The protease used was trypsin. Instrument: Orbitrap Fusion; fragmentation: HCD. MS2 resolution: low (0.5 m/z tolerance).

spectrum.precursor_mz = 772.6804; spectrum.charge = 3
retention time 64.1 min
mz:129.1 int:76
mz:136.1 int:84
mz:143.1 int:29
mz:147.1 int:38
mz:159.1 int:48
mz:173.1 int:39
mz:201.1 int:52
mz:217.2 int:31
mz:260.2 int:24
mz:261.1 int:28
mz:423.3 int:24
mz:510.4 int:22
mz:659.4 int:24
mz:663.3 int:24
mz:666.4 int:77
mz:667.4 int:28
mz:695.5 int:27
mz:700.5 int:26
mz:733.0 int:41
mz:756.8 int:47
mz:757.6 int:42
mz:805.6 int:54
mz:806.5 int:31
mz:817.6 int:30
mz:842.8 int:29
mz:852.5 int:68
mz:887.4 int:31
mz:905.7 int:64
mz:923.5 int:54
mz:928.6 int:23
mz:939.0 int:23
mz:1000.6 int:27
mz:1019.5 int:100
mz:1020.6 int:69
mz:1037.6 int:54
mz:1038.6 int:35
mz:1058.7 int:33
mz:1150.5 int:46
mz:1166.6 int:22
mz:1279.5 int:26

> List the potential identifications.
AELCRESTEMENAWNEYLK
Confidence: 0.99
Other contenders: nothing close

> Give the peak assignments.
1019.5 b9
136.1 imm(Y)
666.4 y5
129.1 y1-H2O
1020.6 b9 13C
852.5 y6
923.5 y7
1037.6 y8
201.1 b2
159.1 imm(W)
1150.5 b10
733.0 b13++
173.1 a2
147.1 y1
1038.6 y8 13C
1058.7 y17++
667.4 y5 13C
1279.5 b11
260.2 y2
423.3 y3
510.4 b9++
1166.6 y9

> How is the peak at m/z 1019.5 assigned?
The signal at m/z 1019.5 corresponds to b9, namely the first 9 residues (AELCRESTE), charge 1+.